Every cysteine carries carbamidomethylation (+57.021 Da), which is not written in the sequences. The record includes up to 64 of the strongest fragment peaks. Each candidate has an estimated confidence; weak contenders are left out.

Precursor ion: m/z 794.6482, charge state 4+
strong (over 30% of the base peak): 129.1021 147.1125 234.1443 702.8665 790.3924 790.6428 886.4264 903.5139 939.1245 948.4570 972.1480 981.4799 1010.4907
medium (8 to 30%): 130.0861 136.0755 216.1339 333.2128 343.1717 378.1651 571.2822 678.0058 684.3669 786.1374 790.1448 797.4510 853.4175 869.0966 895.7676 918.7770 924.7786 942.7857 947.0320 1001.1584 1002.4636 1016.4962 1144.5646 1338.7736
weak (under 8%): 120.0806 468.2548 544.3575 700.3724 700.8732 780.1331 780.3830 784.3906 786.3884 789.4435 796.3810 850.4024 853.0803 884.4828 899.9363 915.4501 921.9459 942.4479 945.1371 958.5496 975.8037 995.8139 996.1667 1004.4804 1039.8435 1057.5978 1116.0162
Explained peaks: y1 (147.1125), y2 (234.1443), y3 (333.2128), y8 (789.4435), y13++ (702.8665), y18++ (1016.4962), y18+++ (678.0058), y23+++ (869.0966), y25+++ (945.1371), b3 (343.1717), b5 (571.2822), b6 (684.3669), b7 (797.4510), b8 (884.4828), b10 (1144.5646), b12++ (700.3724), b13++ (780.3830), b15++ (886.4264), b16++ (921.9459), b19++ (1116.0162), b20+++ (796.3810), b22+++ (853.0803), b23+++ (895.7676), b24+++ (924.7786), b25+++ (948.4570), b26+++ (981.4799), b27+++ (1010.4907), y1-H2O (129.1021), y1-NH3 (130.0861), y2-H2O (216.1339), precursor-H2O++++ (790.1448), precursor-NH3++++ (790.3924), b12++ 13C (700.8732), precursor-NH3++++ 13C (790.6428), b22+++ 13C (853.4175)
Putative peptide: RADIDLLSMEVRCPDACVERAVQSAVSK - 0.99
Error: +1.7 ppm
Share of listed intensity explained: 73%
Cleavages seen: 18 of 27
Taxon: Trichoplusia ni
Neutral mass: 3174.564 Da

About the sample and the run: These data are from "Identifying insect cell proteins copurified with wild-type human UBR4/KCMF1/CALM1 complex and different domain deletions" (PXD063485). The biological material was derived from Trichoplusia ni. Recorded for this sample: strain: High Five cells; material: purified recombinant human UBR4/KCMF1/CALM1 complex with copurified insect proteins; extract: HisTrap affinity and size-exclusion purification. Protease used: trypsin. Measured on Orbitrap Exploris 480 (HCD).